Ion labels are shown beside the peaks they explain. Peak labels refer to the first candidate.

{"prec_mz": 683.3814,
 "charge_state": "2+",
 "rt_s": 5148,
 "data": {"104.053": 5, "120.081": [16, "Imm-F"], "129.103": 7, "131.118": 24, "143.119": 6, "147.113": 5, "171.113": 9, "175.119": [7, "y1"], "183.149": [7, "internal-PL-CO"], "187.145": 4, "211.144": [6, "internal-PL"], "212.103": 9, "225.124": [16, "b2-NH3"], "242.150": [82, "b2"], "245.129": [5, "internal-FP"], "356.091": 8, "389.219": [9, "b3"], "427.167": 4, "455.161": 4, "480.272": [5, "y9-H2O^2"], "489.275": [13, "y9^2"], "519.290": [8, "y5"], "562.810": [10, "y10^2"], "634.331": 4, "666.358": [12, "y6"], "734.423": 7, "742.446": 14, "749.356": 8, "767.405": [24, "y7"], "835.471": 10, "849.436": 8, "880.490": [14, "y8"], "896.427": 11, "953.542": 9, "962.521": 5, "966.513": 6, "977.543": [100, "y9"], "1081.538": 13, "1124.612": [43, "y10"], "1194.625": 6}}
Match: LQFPLTFSGTVR [confident, 99%]
Elemental formula: C64H100N16O17; Mass error: +2.2 ppm; Share of listed intensity explained: 67%; Source protein: Transmembrane protease serine 4 (TMPRSS4, Q9NRS4); Location: 296-307; Protein's organism: Homo sapiens; Residues the ladder does not order: L1-Q2, S8-V11
Likely interfering peptide: KLESYLDLMPNPSLAQVK (3+, m/z 682.70): y1 = 147.113, y7 = 742.446, b7 = 849.436, y9 = 953.542, b8 = 962.521

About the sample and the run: In terms of species, the sample is from Homo sapiens. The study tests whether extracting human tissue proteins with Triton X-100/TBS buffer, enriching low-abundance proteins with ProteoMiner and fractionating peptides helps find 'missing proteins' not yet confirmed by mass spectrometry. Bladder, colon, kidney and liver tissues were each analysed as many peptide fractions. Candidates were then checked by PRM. Sample details: material: bladder tissue; method: LC-MS/MS, Q Exactive HF. For digestion, trypsin was used. Which fragmentation method? HCD.